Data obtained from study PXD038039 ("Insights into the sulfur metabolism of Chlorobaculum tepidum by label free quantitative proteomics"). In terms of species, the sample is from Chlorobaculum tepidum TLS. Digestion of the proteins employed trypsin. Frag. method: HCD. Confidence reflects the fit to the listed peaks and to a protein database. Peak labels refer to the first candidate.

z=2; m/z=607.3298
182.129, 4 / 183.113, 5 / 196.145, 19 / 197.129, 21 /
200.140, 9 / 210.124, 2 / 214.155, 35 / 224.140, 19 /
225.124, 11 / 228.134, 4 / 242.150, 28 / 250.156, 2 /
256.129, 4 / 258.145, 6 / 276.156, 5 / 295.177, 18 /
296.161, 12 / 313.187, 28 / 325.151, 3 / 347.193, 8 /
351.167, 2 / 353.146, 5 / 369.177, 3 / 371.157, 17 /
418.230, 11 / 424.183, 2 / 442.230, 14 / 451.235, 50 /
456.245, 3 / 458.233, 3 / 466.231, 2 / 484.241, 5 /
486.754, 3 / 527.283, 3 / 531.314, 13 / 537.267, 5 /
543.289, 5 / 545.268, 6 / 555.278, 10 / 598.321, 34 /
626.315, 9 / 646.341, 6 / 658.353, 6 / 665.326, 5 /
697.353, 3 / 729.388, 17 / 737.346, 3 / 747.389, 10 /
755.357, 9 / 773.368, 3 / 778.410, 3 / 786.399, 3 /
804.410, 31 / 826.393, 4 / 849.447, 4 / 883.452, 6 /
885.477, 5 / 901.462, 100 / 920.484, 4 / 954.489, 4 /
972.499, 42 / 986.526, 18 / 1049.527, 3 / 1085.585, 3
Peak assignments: 276.156 (y2), 347.193 (y3), 418.230 (y4), 531.314 (y5), 646.341 (y6), 747.389 (y7), 804.410 (y8), 901.462 (y9), 451.235 (y9^2), 972.499 (y10), 486.754 (y10^2), 1085.585 (y11), 242.150 (b2), 313.187 (b3), 258.145 (y2-H2O), 786.399 (y8-H2O), 883.452 (y9-H2O), 442.230 (y9-H2O^2), 954.489 (y10-H2O), 224.140 (b2-H2O), 225.124 (b2-NH3), 295.177 (b3-H2O), 296.161 (b3-NH3), 665.326 (b7-H2O), 778.410 (b8-H2O), 849.447 (b9-H2O), 920.484 (b10-H2O), 1049.527 (b11-H2O), 214.155 (a2), 598.321 (precursor-H2O^2), 256.129 (int. PGT), 371.157 (int. PGTD), 484.241 (int. PGTDL), 555.278 (int. PGTDLA)
Best match: QLAPGTDLAAEK
Match confidence: probable, 90%
Other contenders: none close
Molecular formula: C52H88N14O19; Theoretical neutral mass: 1212.6350 Da; Backbone bonds with an ion: 10 of 11; Precursor neutral mass: 1212.645 Da; Residues the ladder does not order: E11-K12